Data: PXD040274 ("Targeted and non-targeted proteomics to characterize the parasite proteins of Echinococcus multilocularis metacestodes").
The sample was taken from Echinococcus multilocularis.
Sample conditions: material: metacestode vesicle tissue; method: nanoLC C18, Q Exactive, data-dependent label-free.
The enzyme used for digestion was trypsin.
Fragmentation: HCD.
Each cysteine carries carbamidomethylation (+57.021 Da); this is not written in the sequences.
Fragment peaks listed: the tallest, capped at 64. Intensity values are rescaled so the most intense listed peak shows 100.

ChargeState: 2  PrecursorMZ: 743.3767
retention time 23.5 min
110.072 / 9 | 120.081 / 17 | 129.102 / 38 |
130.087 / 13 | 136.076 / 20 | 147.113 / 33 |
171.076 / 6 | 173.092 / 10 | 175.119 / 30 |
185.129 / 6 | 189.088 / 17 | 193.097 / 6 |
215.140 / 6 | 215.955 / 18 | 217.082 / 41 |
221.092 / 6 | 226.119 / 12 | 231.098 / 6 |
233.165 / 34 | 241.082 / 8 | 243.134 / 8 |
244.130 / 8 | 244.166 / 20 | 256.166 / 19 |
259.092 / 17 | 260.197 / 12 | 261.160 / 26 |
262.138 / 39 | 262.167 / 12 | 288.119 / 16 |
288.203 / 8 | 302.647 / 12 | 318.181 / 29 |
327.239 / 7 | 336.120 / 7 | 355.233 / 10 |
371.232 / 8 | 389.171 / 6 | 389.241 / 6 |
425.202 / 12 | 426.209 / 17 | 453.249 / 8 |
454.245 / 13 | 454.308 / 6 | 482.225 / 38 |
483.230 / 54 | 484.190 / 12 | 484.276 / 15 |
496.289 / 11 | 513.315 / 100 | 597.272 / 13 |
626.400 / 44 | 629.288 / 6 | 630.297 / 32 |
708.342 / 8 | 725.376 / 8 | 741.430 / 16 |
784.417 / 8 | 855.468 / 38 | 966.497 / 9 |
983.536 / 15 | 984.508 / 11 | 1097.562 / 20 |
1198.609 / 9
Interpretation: SEATNQNDLPQIR
Match probability: 90%
Mass error: +11.4 ppm
Intensity explained: 33%
Cleavages seen: 10 of 12
Taxon: Echinococcus multilocularis
Precursor neutral mass: 1484.739 Da
Assigned peaks: 513.315 [y4] | 626.400 [y5] | 217.082 [b2] | 855.468 [y7] | 175.119 [y1] | 1097.562 [y9] | 189.088 [a2] | 288.119 [b3] | 741.430 [y6] | 983.536 [y8] | 496.289 [y4-NH3] | 1198.609 [y10] | 966.497 [y8-NH3] | 288.203 [y2] | 389.171 [b4]